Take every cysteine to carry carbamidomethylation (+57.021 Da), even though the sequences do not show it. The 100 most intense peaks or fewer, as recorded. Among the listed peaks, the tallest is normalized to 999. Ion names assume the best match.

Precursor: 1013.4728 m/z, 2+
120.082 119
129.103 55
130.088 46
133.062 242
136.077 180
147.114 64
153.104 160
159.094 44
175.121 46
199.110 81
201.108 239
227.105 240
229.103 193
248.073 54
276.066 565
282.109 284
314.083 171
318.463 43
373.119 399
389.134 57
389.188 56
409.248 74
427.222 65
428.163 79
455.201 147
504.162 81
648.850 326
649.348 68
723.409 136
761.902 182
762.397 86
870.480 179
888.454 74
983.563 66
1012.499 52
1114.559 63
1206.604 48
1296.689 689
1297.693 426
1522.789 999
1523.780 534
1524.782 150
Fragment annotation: {"120.082": "imm. F", "129.103": "y1-H2O", "130.088": "y1-NH3", "136.077": "imm. Y", "147.114": "y1", "199.110": "int(PE-CO)", "201.108": "int(PM-CO)", "227.105": "int(PE)", "229.103": "int(PM)", "248.073": "a2", "276.066": "b2", "373.119": "b3", "389.134": "int(CPM)", "409.248": "y3", "427.222": "int(PSEL)", "455.201": "int(PMPE)", "504.162": "b4", "648.850": "y11++", "649.348": "y11++ 13C", "723.409": "y6", "761.902": "y13++", "762.397": "y13++ 13C", "870.480": "y7", "983.563": "y8", "1296.689": "y11", "1297.693": "y11 13C", "1522.789": "y13", "1523.780": "y13 13C", "1524.782": "y13 13C2"}
Rank 1: DCPMPEPSELFTNVYVK
Conf.: 0.99
PTMs: only the fixed ones; Elemental formula: C90H136N20O29S2; Monoisotopic mass: 2024.9224 Da; Error: +4.3 ppm; Bonds covered: 9 of 16; Order taken from the database: D1-C2, P5-E6, P7-E9, T12-V14, Y15-V16

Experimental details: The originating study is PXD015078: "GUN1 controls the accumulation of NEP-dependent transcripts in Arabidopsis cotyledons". The sample derives from Arabidopsis thaliana. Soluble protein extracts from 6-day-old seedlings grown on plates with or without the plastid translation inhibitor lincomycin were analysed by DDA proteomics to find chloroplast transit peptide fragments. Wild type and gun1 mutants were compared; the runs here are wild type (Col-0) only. Recorded for this sample: strain: Col-0; genotype: wild type; material: seedlings (cotyledons); treatment: lincomycin; time: 6 days after sowing; extract: soluble protein fraction. Enzymatic digestion was performed using trypsin. Instrument = Q Exactive.